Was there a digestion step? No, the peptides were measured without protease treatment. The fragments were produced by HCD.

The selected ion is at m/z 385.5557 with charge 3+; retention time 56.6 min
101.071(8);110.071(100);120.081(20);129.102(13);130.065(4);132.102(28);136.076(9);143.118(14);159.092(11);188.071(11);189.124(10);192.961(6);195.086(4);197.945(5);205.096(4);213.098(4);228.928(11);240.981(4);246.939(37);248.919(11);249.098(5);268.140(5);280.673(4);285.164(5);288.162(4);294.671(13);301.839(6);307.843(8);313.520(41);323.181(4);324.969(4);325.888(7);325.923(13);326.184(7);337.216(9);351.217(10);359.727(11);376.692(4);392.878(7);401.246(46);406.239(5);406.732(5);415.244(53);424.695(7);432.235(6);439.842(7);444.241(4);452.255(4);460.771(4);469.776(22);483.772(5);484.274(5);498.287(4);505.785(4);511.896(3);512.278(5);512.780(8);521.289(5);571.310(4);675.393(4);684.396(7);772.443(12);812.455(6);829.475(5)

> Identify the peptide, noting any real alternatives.
- QRFRLQHGL (prob. 99%)

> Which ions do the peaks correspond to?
{"y1": 132.102, "y2": 189.124, "y3": 326.184, "b2": 285.164, "b3": 432.235, "b4(2+)": 294.671, "b5(2+)": 351.217, "b6": 829.475, "b6(2+)": 415.244, "b7(2+)": 483.772, "b8(2+)": 512.278, "b2-NH3": 268.140, "b4-NH3": 571.310, "b5-NH3": 684.396, "b6-NH3": 812.455, "b6-H2O(2+)": 406.239, "b6-NH3(2+)": 406.732, "a1": 101.071, "int(HG)": 195.086, "imm H": 110.071, "imm F": 120.081, "b7(2+)+i": 484.274}

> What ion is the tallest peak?
The signal at m/z 110.071 corresponds to imm H, namely the immonium ion of histidine.

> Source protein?
DDB1- and CUL4-associated factor 8 (DCAF8, Q5TAQ9), residues 181 to 189.